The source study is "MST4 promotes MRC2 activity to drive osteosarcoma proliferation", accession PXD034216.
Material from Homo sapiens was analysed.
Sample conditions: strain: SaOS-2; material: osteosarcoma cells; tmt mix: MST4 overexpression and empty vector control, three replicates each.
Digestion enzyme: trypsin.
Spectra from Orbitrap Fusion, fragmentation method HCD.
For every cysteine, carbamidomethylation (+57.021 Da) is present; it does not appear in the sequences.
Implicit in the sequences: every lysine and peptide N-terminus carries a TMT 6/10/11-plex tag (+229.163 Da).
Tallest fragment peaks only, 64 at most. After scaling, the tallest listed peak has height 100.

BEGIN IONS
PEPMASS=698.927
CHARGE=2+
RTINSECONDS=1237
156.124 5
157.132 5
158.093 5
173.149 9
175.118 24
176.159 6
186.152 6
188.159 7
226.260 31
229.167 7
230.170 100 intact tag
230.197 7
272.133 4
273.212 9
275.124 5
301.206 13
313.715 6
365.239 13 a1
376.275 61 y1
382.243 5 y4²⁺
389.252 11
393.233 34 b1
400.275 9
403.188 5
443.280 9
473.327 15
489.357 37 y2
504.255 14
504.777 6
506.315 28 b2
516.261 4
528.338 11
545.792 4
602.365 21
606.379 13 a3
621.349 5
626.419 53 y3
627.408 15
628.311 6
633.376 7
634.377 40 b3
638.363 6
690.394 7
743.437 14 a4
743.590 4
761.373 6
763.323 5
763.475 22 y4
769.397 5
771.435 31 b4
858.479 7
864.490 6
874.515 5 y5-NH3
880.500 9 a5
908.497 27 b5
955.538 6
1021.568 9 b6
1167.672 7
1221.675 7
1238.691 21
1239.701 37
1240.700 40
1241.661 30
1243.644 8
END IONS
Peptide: YLQHHIK [99%]
Modified residues: only the fixed ones
Calculated mass: 1395.8392 Da
Matched intensity: 50%
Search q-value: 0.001
Protein: E3 ubiquitin-protein ligase ZFP91 (ZFP91, Q96JP5)
Protein's organism: Homo sapiens
Precursor neutral mass: 1395.839 Da
Order not shown by the fragments: none